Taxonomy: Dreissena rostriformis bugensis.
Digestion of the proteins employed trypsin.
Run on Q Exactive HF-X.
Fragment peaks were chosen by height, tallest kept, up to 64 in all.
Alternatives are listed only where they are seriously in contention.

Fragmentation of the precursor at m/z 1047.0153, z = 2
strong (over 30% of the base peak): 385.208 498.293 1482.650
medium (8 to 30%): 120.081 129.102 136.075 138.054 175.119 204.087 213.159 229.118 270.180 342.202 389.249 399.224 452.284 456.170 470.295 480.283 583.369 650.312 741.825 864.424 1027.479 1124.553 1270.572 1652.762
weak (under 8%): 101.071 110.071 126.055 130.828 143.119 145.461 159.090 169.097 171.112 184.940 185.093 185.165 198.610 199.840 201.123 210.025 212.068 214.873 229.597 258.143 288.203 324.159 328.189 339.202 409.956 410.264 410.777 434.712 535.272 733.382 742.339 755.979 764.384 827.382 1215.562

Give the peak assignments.
y13 1482.650, b5 498.293, int. DIVG 385.208, y9 1027.479, b3 342.202, y11 1270.572, y3 389.249, a5 470.295, imm(Y) 136.075, y13(2+) 741.825, y1 175.119, int. IVG 270.180, b5-H2O 480.283, y15 1652.762, int. PDQD 456.170, y8 864.424, int. IV 213.159, b2 229.118, y7 733.382, a2 201.123, int. IV-CO 185.165, y2 288.203, int. GI 171.112, int. GI-CO 143.119, imm(Q) 101.071

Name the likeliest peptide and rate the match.
LDIVGIPDQDYMGTADTLR 0.99